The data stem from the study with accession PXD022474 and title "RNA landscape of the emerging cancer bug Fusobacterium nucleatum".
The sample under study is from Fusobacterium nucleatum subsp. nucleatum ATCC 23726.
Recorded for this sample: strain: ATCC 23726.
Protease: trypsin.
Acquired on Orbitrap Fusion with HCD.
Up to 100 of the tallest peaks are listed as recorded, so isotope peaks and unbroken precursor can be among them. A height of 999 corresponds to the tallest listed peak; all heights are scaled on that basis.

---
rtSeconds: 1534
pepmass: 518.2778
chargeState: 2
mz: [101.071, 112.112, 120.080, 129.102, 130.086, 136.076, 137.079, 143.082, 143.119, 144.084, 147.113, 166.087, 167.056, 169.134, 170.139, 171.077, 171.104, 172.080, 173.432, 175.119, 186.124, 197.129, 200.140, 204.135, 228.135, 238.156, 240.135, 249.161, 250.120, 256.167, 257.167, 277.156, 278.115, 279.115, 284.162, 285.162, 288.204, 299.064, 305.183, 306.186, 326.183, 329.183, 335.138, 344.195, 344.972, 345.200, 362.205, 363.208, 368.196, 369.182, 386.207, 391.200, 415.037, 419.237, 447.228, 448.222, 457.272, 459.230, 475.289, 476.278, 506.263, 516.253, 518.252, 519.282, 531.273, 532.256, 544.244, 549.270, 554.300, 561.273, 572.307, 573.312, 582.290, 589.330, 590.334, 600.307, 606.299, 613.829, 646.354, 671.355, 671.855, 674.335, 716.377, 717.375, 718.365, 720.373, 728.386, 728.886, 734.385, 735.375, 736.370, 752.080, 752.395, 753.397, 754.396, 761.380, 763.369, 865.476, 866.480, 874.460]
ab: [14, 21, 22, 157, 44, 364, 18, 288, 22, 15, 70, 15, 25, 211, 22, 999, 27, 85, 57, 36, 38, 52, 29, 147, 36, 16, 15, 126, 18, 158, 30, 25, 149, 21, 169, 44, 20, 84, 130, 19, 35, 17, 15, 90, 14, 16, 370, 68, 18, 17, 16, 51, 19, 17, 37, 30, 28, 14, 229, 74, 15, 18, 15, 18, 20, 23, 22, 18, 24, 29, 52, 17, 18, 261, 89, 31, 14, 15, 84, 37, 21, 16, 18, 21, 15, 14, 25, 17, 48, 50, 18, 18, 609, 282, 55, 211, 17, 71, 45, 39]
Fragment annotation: 129.102: y1-H2O; 130.086: y1-NH3; 136.076: immonium Y; 137.079: immonium Y M+1; 143.082: a2; 144.084: a2 M+1; 147.113: y1; 171.077: b2; 172.080: b2 M+1; 186.124: y2-H2O; 200.140: int(NI-CO); 204.135: y2; 228.135: int(NI); 249.161: int(IY-CO); 250.120: int(YN-CO); 256.167: a3; 257.167: a3 M+1; 277.156: int(IY); 278.115: int(YN); 284.162: b3; 285.162: b3 M+1; 305.183: y3; 306.186: y3 M+1; 329.183: int(IGTG); 344.195: y4-H2O; 345.200: y4-H2O M+1; 362.205: y4; 363.208: y4 M+1; 386.207: int(NIGT); 391.200: int(IYN); 447.228: b4; 448.222: int(GIYN); 457.272: y5-H2O; 475.289: y5; 544.244: b5-NH3; 561.273: b5; 572.307: y6-NH3; 573.312: y6-NH3 M+1; 589.330: y6; 590.334: y6 M+1; 734.385: y7-H2O; 735.375: y7-NH3; 752.395: y7; 753.397: y7 M+1; 754.396: y7 M+2; 865.476: y8; 866.480: y8 M+1
Possible peptides:
  (+26.02)-SGIYNIGTGK	0.85
Theoretical neutral mass: 1034.5397 Da
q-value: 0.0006
Protein: ADP-L-glycero-D-manno-heptose-6-epimerase (hldD, Q8RIA5)
Location: 241-250
Organism: Fusobacterium nucleatum
Stretches of unproven order: S1-G2